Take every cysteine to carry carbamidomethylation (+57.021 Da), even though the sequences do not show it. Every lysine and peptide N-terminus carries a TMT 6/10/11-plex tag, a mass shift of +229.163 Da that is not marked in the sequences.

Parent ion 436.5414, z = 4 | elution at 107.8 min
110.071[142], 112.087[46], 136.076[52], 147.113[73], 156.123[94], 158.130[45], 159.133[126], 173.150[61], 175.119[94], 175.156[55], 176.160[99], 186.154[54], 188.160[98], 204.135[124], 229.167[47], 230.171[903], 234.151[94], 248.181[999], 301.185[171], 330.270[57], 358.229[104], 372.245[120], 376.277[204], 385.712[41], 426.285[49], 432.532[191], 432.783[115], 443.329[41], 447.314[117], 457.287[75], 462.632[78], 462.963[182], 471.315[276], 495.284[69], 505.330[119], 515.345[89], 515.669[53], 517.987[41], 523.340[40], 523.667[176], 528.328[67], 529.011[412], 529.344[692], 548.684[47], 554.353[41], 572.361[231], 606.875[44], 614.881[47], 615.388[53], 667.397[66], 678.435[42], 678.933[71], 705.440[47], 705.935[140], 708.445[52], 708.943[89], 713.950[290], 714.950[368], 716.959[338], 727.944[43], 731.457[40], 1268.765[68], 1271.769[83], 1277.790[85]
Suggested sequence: TNKAHKK [0.60]; else KTNKAHK [0.25]
Different peptides fit this precursor.
Observed mass: 1742.136 Da
Fragment ions (first sequence):
110.071,imm. H
230.171,tag ion
376.277,y1
471.315,y4++

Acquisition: The sample material stems from Mus musculus. Recorded for this sample: strain: C3H/10T1/2; material: cell lysate; extract: 4xS1m aptamer RNA pulldown, RNase A eluate. The digest was prepared with trypsin. Mass spectrometer: LTQ Orbitrap Elite. Fragmentation method: HCD.